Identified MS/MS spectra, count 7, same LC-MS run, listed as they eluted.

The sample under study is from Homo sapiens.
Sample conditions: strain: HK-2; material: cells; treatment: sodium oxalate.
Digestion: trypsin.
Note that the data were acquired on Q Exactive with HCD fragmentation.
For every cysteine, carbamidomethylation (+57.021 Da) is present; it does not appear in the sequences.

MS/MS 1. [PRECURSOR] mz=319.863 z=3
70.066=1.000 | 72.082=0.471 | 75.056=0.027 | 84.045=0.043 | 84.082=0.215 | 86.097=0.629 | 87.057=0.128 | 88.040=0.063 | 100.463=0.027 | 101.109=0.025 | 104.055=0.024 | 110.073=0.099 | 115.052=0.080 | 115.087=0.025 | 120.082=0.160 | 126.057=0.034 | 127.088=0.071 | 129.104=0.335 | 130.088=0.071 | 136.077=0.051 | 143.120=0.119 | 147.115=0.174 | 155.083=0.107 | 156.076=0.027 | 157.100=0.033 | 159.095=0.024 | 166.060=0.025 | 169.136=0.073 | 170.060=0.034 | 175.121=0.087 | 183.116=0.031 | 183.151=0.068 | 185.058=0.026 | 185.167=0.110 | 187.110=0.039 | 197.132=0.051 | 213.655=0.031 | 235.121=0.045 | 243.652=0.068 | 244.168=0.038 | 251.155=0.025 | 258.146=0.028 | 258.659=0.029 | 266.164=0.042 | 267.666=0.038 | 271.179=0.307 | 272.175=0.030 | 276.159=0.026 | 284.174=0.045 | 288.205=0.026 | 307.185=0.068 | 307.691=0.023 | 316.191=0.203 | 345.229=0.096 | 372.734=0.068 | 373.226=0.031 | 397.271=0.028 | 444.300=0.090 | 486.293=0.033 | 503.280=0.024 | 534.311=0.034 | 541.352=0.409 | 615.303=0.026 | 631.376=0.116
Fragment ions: 70.066 is immonium P | 72.082 is immonium V | 84.082 is immonium K-NH3 | 86.097 is immonium L/I | 87.057 is a2+ | 101.109 is immonium K | 110.073 is immonium H | 115.052 is b2+ | 129.104 is y1-H2O+ | 130.088 is y1-NH3+ | 147.115 is y1+ | 157.100 is internal GV | 235.121 is internal PH | 251.155 is internal HI | 266.164 is y2-H2O+ | 267.666 is y4++ | 284.174 is y2+ | 316.191 is y5++ | 372.734 is y6++ | 631.376 is y5+
Rank 1: GGVIPHIHK
Probability: 85%
Could also be: something else [15%]
Modified residues: none
Elemental formula: C44H72N14O10
Explained intensity: 58%
Cleavage: one end was not made by the enzyme

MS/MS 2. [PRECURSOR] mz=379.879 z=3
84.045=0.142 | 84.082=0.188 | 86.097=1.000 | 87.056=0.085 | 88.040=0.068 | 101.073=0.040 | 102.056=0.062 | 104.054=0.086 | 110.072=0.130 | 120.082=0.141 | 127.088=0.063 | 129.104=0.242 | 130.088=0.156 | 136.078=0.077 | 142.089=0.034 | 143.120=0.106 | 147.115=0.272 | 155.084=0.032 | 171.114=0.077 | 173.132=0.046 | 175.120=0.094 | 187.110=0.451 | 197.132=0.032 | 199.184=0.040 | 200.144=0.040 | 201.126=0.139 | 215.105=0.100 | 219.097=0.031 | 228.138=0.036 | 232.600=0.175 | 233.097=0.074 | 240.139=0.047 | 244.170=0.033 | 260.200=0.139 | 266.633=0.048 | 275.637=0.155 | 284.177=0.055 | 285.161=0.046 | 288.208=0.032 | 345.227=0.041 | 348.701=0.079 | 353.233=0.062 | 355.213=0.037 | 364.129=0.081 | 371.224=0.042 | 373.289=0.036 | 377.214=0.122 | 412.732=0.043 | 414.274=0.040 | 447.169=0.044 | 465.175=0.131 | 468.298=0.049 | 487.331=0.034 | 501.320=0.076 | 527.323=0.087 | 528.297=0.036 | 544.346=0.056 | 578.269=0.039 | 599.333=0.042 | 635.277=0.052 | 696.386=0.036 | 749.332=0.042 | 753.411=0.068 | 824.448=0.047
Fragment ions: 84.082 is immonium K-NH3 | 86.097 is immonium L/I | 88.040 is a1+ | 104.054 is immonium M | 110.072 is immonium H | 127.088 is internal GP-CO | 129.104 is y1-H2O+ | 130.088 is y1-NH3+ | 143.120 is internal VA-CO | 147.115 is y1+ | 155.084 is internal GP | 171.114 is internal VA | 187.110 is a2+ | 215.105 is b2+ | 228.138 is internal VAG | 284.177 is y2+ | 348.701 is y6++ | 355.213 is y3+ | 377.214 is y7++ | 412.732 is y8++ | 468.298 is y4+ | 599.333 is y5+ | 696.386 is y6+ | 753.411 is y7+ | 824.448 is y8+
Rank 1: DVVAGPMLAHK
Probability: 99%
Modified residues: none
Elemental formula: C50H84N14O14S
Explained intensity: 57%
Protein match: Dihydrolipoyl dehydrogenase, mitochondrial (DLD, P09622)
Residues: 355-365
Cleavage: one end was not made by the enzyme

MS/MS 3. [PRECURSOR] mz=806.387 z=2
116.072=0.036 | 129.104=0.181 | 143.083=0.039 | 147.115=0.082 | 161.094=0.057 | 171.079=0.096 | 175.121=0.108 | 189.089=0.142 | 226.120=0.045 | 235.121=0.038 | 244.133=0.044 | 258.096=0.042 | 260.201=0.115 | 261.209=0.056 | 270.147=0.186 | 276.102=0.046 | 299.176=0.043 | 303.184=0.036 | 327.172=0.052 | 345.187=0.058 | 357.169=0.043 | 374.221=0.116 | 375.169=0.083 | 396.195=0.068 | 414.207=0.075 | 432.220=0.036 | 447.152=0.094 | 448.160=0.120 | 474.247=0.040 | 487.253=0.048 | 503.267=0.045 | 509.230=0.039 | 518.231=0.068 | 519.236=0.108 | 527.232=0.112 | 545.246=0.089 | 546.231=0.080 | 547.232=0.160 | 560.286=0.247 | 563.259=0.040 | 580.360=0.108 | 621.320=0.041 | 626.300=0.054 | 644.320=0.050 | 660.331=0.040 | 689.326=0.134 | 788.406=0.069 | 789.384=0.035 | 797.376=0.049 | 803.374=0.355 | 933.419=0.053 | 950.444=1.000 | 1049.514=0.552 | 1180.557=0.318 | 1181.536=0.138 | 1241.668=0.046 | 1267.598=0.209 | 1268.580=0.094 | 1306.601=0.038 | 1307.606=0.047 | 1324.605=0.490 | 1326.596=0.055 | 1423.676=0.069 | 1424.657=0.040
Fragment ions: 161.094 is a2+ | 171.079 is b2-H2O+ | 175.121 is y1+ | 189.089 is b2+ | 226.120 is internal VGS-H2O | 244.133 is internal VGS | 270.147 is b3-H2O+ | 303.184 is y2+ | 327.172 is b4-H2O+ | 345.187 is b4+ | 374.221 is y3+ | 414.207 is b5-H2O+ | 432.220 is b5+ | 503.267 is y4+ | 545.246 is b6-H2O+ | 560.286 is y5+ | 563.259 is b6+ | 644.320 is b7-H2O+ | 689.326 is y6+ | 797.376 is precursor-H2O++ | 803.374 is y7+ | 933.419 is y8-NH3+ | 950.444 is y8+ | 1049.514 is y9+ | 1180.557 is y10+ | 1267.598 is y11+ | 1306.601 is y12-H2O+ | 1307.606 is y12-H2O+ 13C | 1324.605 is y12+ | 1423.676 is y13+
Rank 1: STVGSMVFNEGEAQR
Probability: 99%
Modified residues: none
Elemental formula: C66H106N20O25S
Explained intensity: 66%
Protein match: Ribosome-binding protein 1 (RRBP1, Q9P2E9)
Residues: 655-669
Cleavage: one end was not made by the enzyme

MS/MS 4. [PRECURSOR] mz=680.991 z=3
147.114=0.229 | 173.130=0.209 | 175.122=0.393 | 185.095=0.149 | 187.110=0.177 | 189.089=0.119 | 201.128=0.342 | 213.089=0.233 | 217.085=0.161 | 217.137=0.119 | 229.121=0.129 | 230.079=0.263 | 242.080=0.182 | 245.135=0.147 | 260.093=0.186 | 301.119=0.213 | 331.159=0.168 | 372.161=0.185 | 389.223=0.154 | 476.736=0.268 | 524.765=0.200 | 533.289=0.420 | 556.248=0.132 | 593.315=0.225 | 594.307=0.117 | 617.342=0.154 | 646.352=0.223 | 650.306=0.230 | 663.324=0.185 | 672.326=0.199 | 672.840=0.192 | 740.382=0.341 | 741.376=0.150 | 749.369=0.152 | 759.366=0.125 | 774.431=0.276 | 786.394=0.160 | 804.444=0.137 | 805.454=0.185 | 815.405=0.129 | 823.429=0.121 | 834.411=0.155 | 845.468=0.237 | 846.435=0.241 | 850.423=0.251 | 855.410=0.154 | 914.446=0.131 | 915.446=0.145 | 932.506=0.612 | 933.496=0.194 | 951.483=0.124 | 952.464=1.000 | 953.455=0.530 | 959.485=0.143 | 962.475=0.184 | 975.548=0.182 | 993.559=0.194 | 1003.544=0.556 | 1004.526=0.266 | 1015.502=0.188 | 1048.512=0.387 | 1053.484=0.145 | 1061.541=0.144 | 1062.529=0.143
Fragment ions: 147.114 is y1+ | 230.079 is b3+ | 301.119 is b4+ | 372.161 is b5+ | 389.223 is y4+ | 476.736 is y9++ | 556.248 is b7-H2O+ | 593.315 is y6+ | 740.382 is y7+ | 855.410 is y8+ | 952.464 is y9+
Rank 1: GGDAATTVNNSTPDFGFGGQK
Probability: 90%
Modified residues: none
Elemental formula: C86H129N25O33
Explained intensity: 22%
Protein match: Far upstream element-binding protein 2 (KHSRP, Q92945)
Residues: 89-109
Cleavage: one end was not made by the enzyme

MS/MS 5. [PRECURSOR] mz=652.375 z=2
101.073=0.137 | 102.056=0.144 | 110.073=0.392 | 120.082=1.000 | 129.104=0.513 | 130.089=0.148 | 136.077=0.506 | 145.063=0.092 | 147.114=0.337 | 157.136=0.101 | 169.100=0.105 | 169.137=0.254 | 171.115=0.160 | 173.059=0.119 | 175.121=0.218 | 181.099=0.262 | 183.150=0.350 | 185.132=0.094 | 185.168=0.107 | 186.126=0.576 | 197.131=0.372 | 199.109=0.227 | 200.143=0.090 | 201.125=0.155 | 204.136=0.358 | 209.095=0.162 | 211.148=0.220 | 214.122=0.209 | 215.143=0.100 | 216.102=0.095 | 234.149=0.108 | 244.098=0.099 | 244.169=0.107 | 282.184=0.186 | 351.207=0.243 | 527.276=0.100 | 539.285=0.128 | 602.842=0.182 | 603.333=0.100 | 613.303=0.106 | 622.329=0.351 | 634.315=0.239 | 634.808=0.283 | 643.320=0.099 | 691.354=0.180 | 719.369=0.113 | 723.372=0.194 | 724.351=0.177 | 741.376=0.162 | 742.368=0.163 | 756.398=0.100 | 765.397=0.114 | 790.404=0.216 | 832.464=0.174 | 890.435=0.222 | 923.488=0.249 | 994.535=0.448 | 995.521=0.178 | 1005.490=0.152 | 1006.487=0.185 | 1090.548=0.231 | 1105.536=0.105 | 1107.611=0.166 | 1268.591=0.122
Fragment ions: 101.073 is immonium Q | 129.104 is y1-H2O+ | 130.089 is y1-NH3+ | 136.077 is immonium Y | 147.114 is y1+ | 169.137 is a2+ | 197.131 is b2+ | 234.149 is y2+ | 282.184 is internal PIA | 602.842 is y11++ | 622.329 is y5+ | 723.372 is y6+ | 923.488 is y8+ | 994.535 is y9+ | 1107.611 is y10+
Rank 1: VPIASLTPYQSK
Probability: 99%
Modified residues: none
Elemental formula: C60H98N14O18
Explained intensity: 31%
Protein match: Replication protein A 70 kDa DNA-binding subunit (RPA1, P27694)
Residues: 185-196
Cleavage: one end was not made by the enzyme

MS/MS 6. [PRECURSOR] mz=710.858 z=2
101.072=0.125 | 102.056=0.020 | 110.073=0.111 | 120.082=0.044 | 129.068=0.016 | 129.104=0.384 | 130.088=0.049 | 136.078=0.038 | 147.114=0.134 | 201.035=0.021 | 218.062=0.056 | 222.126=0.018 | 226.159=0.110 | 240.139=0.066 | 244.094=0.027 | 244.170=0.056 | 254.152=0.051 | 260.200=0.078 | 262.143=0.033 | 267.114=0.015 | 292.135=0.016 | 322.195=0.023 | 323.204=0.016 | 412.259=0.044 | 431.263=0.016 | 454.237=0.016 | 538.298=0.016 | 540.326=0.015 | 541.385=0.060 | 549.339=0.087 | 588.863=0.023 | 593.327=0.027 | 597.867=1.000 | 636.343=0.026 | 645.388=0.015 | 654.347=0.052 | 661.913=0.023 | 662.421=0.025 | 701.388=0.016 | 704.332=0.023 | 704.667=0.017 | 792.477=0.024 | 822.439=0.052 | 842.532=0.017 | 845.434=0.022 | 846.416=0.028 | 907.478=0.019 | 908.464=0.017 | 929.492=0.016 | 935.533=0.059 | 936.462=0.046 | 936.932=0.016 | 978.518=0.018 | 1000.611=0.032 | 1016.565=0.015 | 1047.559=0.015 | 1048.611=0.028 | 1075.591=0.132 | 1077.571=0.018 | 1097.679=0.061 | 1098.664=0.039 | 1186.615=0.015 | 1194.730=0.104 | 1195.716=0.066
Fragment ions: 101.072 is immonium Q | 102.056 is immonium E | 120.082 is immonium F | 129.104 is y1-H2O+ | 130.088 is y1-NH3+ | 147.114 is y1+ | 218.062 is b2+ | 260.200 is y2+ | 323.204 is y6++ | 431.263 is y4+ | 538.298 is y10++ | 593.327 is y11-H2O++ | 792.477 is y7+ | 1075.591 is y10+ | 1186.615 is y11-NH3+
Rank 1: GCQPGEFTLGNIK
Probability: 99%
Modified residues: only the fixed ones
Elemental formula: C61H97N17O20S
Explained intensity: 29%
Protein match: Neutrophil gelatinase-associated lipocalin (LCN2, P80188)
Residues: 106-118
Cleavage: one end was not made by the enzyme

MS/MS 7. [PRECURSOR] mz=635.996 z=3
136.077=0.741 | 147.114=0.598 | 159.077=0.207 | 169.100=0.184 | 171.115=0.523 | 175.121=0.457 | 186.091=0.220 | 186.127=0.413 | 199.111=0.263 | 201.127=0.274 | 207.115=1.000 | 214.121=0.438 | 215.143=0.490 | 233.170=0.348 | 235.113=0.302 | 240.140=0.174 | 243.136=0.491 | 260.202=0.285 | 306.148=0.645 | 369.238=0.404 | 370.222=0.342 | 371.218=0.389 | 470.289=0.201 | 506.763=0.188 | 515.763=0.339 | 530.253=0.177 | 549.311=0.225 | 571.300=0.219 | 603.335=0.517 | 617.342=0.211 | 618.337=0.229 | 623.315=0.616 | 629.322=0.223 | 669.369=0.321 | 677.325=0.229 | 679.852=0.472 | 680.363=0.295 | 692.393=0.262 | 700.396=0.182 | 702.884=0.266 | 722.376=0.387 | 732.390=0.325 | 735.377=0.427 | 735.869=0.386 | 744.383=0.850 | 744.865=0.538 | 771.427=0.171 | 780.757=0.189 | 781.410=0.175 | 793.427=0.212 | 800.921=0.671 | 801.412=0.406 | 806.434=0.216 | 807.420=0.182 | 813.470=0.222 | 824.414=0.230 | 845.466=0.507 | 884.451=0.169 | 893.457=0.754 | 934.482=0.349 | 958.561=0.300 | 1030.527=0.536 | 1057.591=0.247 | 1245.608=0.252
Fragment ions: 159.077 is b2+ | 175.121 is y1+ | 306.148 is b3+ | 515.763 is y8++ | 623.315 is y10++ | 679.852 is y11++ | 800.921 is y13++ | 893.457 is y7+ | 1030.527 is y8+ | 1245.608 is y10+
Rank 1: TGFLEISQHSQEFINR
Probability: 99%
Modified residues: none
Elemental formula: C84H128N24O27
Explained intensity: 21%
Protein match: tRNA methyltransferase 10 homolog C (TRMT10C, Q7L0Y3)
Residues: 382-397
Cleavage: one end was not made by the enzyme